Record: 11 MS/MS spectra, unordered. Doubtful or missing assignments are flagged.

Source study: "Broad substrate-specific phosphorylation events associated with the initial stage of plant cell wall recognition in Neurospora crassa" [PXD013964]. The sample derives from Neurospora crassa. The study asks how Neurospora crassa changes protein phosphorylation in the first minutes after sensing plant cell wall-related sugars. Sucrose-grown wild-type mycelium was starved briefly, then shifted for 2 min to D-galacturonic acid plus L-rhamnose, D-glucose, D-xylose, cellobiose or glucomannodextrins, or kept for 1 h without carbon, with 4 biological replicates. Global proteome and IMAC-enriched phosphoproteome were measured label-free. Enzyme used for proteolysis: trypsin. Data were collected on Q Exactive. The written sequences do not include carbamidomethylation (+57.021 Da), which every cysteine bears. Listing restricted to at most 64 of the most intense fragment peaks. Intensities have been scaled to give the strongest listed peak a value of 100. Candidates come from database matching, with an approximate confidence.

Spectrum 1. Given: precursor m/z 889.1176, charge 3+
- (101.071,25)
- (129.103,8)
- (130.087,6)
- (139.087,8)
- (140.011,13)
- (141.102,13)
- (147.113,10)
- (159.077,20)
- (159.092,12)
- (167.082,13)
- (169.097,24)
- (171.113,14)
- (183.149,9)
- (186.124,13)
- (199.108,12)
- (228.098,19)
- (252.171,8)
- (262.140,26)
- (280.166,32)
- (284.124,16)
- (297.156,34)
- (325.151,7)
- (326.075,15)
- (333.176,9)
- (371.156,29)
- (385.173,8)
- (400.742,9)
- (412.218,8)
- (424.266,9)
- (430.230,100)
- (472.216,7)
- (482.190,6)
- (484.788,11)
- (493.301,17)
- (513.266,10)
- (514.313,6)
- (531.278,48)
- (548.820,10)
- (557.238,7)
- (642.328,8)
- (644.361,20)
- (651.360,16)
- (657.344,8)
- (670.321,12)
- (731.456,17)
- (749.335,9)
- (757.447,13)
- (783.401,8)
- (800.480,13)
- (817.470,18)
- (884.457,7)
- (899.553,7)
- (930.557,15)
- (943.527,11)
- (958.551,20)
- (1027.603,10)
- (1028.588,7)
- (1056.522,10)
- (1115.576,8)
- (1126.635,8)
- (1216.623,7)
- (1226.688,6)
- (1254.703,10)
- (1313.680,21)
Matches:
1) TGS[Phospho]PLGRPPLPAQPTGDWLITPADK	98%
Elemental formula: C117H186N31O38P
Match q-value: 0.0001
Peak annotations:
  430.230 y4
  531.278 y5
  297.156 int(PAQ)
  371.156 int(PTGD)
  262.140 y2
  101.071 imm(Q)
  169.097 int(PA)
  1313.680 y12
  958.551 b10-98
  644.361 y6
  159.077 b2
  228.098 b3-98
  284.124 int(PAD)
  651.360 b7-98
  326.075 b3
  171.113 int(LG)
  757.447 y7
  141.102 int(PA-28)
  199.108 int(PT)
  670.321 int(PTGDWL)
  159.092 imm(W)
  943.527 y8
  1056.522 b10
  1254.703 b13-98
  147.113 y1
  513.266 y5-18
  749.335 b7
  424.266 int(PLGR)
  333.176 y3
  1115.576 y10
  1126.635 b12-98
  412.218 y4-18
  129.103 y1-18
  657.344 y12^2+
  385.173 int(TPAD)
  325.151 b4-98
  557.238 int(PTGDW)
  1216.623 y11
  472.216 int(GDWL)
  130.087 y1-17

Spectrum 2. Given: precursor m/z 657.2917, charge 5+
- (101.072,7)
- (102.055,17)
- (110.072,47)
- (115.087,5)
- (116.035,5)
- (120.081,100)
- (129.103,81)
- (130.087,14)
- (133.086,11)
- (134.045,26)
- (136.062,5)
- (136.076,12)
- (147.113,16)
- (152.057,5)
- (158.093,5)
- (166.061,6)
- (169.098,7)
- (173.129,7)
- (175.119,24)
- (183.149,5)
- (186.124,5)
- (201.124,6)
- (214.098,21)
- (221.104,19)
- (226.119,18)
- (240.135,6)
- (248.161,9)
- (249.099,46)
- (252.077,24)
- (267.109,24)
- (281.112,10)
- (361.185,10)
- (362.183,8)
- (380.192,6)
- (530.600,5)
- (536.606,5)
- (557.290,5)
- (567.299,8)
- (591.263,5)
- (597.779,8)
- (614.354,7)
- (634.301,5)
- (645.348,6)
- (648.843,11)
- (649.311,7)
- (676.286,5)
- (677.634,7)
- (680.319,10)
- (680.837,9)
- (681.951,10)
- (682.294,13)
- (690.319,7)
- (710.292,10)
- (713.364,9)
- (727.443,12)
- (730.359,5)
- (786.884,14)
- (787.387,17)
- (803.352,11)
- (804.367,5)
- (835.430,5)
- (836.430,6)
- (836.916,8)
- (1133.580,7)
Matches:
1) EHINDAEHVS[Phospho]GSEEDKENYAFRPATQTK	55%
2) EHINDAEHVSGS[Phospho]EEDKENYAFRPATQTK	30%
Peak annotations, assuming the first:
  120.081 imm(F)
  129.103 y1-18
  110.072 imm(H)
  249.099 b2-18
  267.109 b2
  102.055 a1
  147.113 y1
  130.087 y1-17
  136.076 imm(Y)
  648.843 y11^2+
  713.364 y12^2+
  248.161 y2
  362.183 b3-18
  101.072 imm(Q)
  380.192 b3
  645.348 y6
  591.263 b5-18

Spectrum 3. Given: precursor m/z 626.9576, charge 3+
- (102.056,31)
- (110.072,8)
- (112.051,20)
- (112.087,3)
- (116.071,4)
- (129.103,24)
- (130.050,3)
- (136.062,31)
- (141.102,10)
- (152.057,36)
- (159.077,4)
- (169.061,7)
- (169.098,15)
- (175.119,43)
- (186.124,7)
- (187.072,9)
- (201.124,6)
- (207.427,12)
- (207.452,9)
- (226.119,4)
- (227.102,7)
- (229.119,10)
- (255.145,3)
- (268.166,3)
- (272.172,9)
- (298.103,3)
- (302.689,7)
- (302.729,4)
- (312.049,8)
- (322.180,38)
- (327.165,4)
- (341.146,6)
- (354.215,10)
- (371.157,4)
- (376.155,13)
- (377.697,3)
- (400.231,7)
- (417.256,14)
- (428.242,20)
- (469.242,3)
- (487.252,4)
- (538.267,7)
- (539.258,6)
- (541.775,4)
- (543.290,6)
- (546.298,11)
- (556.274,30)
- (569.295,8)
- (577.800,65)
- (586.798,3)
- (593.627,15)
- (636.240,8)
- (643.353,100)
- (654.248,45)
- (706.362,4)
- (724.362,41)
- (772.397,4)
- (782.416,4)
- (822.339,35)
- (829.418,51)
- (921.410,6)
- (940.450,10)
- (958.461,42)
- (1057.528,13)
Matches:
1) KGS[Phospho]VSDPAVEGEPENKR	75%
2) KGSVS[Phospho]DPAVEGEPENKR	20%
Peak annotations, assuming the first:
  643.353 y5
  829.418 y7
  654.248 b6
  175.119 y1
  958.461 y8
  724.362 b8-98
  322.180 y5^2+
  822.339 b8
  102.056 imm(E)
  556.274 b6-98
  169.098 b2-17
  417.256 y3
  376.155 b7^2+
  1057.528 y9
  546.298 y4
  940.450 y8-18
  229.119 int(VE)
  354.215 b4-98
  187.072 int(EG)
  636.240 b6-18
  186.124 b2
  227.102 int(EP)
  400.231 y3-17
  169.061 int(EG-18)
  341.146 int(PEN)
  201.124 int(VE-28)
  921.410 b9
  327.165 b7-98^2+
  772.397 y6
  159.077 int(EG-28)
  371.157 int(SDPA)
  255.145 b3-98
  469.242 int(PENK)
  377.697 y6-18^2+
  268.166 int(PAV)
  112.087 imm(R-17)

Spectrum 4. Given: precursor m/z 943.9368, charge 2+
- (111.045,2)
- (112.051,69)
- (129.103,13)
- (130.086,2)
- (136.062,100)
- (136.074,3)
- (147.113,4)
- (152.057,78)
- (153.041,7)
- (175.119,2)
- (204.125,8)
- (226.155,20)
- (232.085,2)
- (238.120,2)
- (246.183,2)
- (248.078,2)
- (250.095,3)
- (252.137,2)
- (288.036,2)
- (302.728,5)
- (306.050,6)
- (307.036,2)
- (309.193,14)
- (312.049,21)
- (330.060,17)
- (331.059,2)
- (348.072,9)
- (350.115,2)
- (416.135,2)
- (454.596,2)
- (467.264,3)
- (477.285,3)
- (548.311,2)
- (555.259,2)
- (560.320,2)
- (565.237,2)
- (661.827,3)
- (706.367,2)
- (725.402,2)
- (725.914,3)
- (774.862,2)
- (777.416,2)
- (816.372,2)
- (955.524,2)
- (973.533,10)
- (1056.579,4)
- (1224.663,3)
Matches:
1) TGT[Phospho]PKPAT[Phospho]PVAGTSTNVK	50%
2) T[Phospho]GTPKPAT[Phospho]PVAGTSTNVK	40%
Peak annotations, assuming the first:
  129.103 y1-18
  973.533 y10
  147.113 y1
  1056.579 y11-98
  661.827 y13^2+
  1224.663 y13-98
  467.264 b5-98
  777.416 y8
  725.402 y15-98^2+
  565.237 b5
  246.183 y2
  706.367 y7
  816.372 b8-98
  955.524 y10-18
  548.311 y5
  130.086 y1-17

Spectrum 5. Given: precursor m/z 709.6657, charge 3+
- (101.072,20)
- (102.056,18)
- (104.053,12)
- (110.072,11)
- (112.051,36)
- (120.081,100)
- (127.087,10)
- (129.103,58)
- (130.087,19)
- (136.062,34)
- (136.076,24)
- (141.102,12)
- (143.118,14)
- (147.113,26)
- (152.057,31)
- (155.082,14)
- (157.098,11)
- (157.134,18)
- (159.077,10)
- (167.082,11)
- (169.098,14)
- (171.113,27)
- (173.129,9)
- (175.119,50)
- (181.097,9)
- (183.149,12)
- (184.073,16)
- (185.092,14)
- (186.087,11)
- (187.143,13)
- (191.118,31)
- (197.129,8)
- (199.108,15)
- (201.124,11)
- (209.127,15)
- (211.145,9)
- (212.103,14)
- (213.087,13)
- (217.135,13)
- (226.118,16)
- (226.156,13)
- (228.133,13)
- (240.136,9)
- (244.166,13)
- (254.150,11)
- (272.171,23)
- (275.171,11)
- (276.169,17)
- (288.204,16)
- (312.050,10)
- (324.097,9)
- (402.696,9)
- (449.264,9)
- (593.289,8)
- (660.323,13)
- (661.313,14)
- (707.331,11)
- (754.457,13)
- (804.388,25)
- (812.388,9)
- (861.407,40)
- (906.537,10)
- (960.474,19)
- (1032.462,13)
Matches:
1) ARSWVT[Phospho]ETGVVGPNTSETR	35%
2) ARSWVTET[Phospho]GVVGPNTSETR	30%
3) ARS[Phospho]WVTETGVVGPNTSETR	25%
Peak annotations, assuming the first:
  175.119 y1
  861.407 y8
  804.388 y7
  960.474 y9
  102.056 imm(E)
  276.169 y2
  707.331 y6
  402.696 y7^2+
  593.289 y5

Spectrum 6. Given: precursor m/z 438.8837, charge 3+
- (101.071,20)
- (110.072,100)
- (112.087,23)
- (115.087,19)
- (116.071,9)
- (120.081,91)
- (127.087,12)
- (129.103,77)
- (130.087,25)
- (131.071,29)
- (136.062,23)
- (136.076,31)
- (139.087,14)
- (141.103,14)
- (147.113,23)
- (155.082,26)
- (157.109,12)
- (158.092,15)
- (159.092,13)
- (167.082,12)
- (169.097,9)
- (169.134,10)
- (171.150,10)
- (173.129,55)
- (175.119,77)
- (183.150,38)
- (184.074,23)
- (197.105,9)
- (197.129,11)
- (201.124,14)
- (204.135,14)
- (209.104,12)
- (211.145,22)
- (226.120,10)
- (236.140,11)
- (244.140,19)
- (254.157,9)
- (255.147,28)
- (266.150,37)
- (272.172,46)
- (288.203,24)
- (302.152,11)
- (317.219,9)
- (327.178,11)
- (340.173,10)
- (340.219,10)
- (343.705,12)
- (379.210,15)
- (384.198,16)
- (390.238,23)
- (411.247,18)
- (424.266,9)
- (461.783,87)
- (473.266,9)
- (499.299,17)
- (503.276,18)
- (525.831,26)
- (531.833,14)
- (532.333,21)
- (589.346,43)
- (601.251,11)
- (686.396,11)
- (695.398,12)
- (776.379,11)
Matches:
1) RST[Phospho]GFPGFIPR	85%
2) RS[Phospho]TGFPGFIPR	15%
Elemental formula: C57H88N17O17P
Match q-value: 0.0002
Peak annotations, assuming the first:
  120.081 imm(F)
  175.119 y1
  272.172 y2
  589.346 y5
  255.147 y2-17
  112.087 imm(R-17)
  532.333 y4
  244.140 b2
  384.198 b4-98
  158.092 y1-17
  343.705 y6^2+
  157.109 y1-18
  327.178 b3-98
  686.396 y6
  302.152 int(GFP)

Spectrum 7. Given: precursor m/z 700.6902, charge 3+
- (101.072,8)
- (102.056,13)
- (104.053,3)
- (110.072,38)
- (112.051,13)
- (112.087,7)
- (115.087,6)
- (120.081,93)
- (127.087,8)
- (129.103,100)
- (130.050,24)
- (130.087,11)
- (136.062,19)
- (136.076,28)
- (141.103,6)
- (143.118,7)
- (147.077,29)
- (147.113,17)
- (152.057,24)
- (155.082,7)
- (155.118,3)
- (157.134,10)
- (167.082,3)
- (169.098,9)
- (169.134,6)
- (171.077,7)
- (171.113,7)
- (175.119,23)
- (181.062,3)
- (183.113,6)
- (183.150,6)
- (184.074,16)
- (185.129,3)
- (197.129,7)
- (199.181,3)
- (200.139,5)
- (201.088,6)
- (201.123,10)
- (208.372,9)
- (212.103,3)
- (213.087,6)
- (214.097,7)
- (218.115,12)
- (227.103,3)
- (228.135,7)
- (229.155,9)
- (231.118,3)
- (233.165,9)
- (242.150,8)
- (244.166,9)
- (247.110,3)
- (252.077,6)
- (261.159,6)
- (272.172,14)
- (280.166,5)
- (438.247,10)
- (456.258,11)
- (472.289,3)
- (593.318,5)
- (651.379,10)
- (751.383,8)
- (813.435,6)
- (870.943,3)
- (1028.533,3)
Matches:
1) FLKPGSPTGLT[Phospho]GLGTHPSPR	45%
2) FLKPGS[Phospho]PTGLTGLGTHPSPR	30%
3) FLKPGSPT[Phospho]GLTGLGTHPSPR	10%
Peak annotations, assuming the first:
  120.081 imm(F)
  110.072 imm(H)
  175.119 y1
  272.172 y2
  456.258 y4
  438.247 y4-18
  233.165 a2
  751.383 y7
  112.087 imm(R-17)
  228.135 int(GLG)
  261.159 b2
  593.318 y5

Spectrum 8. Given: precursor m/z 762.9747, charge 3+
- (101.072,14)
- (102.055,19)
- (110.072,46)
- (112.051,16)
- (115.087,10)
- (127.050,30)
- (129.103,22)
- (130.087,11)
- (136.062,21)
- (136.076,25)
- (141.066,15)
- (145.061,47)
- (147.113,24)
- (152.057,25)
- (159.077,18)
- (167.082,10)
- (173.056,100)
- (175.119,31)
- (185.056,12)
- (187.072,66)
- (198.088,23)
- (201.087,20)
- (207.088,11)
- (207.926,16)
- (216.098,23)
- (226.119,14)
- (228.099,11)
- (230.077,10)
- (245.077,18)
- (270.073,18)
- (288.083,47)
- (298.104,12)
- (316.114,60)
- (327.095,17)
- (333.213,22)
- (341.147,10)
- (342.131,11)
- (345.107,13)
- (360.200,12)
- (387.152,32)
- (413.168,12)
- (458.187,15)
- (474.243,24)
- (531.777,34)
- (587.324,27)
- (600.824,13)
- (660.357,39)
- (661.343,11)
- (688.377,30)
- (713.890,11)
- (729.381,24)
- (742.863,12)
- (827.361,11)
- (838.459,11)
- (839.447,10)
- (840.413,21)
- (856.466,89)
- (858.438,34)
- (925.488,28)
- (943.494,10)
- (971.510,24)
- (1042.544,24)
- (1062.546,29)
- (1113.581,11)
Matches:
1) DGDGDSSAYMQHS[Phospho]PATLNNAR	99%
Elemental formula: C88H136N29O39PS
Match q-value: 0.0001
Peak annotations:
  173.056 b2
  856.466 y8
  145.061 a2
  288.083 b3
  110.072 imm(H)
  531.777 y10-98^2+
  175.119 y1
  688.377 y6
  1062.546 y10-98
  925.488 y9-98
  587.324 y5
  136.076 imm(Y)
  474.243 y4
  159.077 int(SA)
  270.073 b3-18
  327.095 b4-18
  141.066 int(SA-18)
  101.072 imm(Q)
  345.107 b4
  742.863 y13-98^2+
  360.200 y3
  827.361 y14^2+
  838.459 y8-18
  230.077 int(GDG)

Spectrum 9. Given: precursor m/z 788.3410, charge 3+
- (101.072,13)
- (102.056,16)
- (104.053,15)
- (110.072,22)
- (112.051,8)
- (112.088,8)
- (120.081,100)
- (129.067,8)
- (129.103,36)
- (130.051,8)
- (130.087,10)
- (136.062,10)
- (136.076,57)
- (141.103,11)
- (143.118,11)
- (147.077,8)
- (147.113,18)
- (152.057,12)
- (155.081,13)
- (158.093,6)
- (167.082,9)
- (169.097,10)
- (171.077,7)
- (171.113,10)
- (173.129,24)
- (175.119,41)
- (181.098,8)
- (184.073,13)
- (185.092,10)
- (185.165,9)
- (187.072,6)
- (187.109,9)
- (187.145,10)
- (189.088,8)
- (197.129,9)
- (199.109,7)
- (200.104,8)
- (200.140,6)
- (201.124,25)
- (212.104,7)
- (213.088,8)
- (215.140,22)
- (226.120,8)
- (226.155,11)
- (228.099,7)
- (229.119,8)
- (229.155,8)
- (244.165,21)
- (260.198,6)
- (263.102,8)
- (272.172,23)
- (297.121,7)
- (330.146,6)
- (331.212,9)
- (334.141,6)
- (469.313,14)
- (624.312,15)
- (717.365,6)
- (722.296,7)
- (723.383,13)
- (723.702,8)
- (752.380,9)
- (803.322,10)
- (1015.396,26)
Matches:
1) KATPPS[Phospho]PSYMS[Phospho]SEQFAAYLK	10%
2) KAT[Phospho]PPS[Phospho]PSYMSSEQFAAYLK	10%
3) KATPPSPSYMS[Phospho]S[Phospho]EQFAAYLK	5%
4) KATPPS[Phospho]PSYMSS[Phospho]EQFAAYLK	5%
Peak annotations, assuming the first:
  120.081 imm(F)
  136.076 imm(Y)
  129.103 y1-18
  147.113 y1
  102.056 imm(E)
  104.053 imm(M)
  101.072 imm(Q)
  130.087 y1-17
  260.198 y2
  200.140 b2

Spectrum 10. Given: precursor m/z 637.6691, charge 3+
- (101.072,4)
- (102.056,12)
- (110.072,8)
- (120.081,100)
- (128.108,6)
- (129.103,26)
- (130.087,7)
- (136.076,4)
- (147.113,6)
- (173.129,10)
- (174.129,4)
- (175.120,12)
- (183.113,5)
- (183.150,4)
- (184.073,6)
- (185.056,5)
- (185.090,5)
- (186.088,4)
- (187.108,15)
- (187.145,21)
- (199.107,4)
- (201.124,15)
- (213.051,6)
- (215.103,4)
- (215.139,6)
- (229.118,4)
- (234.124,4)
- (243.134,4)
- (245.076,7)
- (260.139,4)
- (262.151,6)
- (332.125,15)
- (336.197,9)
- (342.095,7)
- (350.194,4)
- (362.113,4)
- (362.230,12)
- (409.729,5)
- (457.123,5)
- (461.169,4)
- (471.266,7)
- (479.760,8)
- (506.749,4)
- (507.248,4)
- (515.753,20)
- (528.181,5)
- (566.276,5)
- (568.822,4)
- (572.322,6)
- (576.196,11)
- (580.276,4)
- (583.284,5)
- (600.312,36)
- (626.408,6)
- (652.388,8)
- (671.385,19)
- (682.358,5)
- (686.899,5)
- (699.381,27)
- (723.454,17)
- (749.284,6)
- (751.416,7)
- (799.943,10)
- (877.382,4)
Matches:
1) TTLEVPPS[Phospho]PSVPPILQR	35%
2) TTLEVPPSPS[Phospho]VPPILQR	15%
3) TT[Phospho]LEVPPSPSVPPILQR	5%
Peak annotations, assuming the first:
  723.454 y6
  362.230 y6^2+
  102.056 imm(E)
  175.120 y1
  626.408 y5
  185.090 b2-18
  101.072 imm(Q)

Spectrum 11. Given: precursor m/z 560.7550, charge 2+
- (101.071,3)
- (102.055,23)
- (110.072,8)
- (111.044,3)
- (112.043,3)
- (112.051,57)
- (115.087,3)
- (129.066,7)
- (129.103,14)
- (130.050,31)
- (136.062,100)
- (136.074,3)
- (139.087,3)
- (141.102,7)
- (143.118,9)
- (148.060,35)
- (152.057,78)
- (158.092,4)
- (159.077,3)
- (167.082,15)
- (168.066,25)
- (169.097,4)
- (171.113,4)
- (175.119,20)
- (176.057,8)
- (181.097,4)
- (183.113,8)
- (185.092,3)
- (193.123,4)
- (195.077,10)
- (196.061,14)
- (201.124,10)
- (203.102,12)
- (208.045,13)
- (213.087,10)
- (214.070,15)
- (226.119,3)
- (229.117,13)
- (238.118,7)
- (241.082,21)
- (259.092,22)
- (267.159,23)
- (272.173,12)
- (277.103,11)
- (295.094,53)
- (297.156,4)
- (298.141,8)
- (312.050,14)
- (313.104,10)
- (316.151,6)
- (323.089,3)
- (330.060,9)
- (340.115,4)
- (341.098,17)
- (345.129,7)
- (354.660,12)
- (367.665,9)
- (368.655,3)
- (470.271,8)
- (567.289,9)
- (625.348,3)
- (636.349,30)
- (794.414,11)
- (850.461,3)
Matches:
1) LDSAPS[Phospho]PTPR	90%
Elemental formula: C44H74N13O19P
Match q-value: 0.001
Peak annotations:
  636.349 y6-98
  175.119 y1
  229.117 b2
  272.173 y2
  794.414 y8-98
  201.124 a2
  367.665 y6^2+
  298.141 b3-18
  470.271 y4
  316.151 b3
  158.092 y1-17